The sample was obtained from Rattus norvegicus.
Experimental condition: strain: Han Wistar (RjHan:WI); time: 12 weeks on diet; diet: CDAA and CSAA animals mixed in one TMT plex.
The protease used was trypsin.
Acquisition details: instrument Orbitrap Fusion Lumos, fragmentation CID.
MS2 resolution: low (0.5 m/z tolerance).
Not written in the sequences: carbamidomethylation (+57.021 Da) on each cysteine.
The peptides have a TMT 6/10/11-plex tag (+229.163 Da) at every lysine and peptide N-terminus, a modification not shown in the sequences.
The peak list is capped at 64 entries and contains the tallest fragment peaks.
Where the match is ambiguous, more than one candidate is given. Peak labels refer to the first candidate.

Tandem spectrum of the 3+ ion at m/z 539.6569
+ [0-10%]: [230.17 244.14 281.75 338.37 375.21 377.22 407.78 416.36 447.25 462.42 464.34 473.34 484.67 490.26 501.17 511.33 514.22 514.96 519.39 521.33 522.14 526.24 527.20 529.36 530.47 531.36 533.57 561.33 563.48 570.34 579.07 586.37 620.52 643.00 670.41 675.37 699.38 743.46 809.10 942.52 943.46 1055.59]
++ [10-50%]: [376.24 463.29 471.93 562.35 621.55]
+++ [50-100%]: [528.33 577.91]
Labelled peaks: [(376.24, "y1"), (377.22, "y1 iso1"), (463.29, "y2"), (464.34, "y2 iso1"), (471.93, "b7^2+"), (519.39, "b8-H2O^2+"), (528.33, "b8^2+"), (562.35, "y3"), (563.48, "y3 iso1"), (577.91, "b9^2+"), (621.55, "b10^2+"), (675.37, "y4"), (699.38, "b5"), (942.52, "b7"), (943.46, "b7 iso1"), (1055.59, "b8")]
Likeliest peptide: AVGLEDQIVSK (prob. 0.99)
Modified residues: only the fixed ones
Calculated mass: 1615.9551 Da
Error: -3.8 ppm
From protein: Kynurenine 3-monooxygenase (Kmo, O88867)
Species: Rattus norvegicus
Observed mass: 1615.949 Da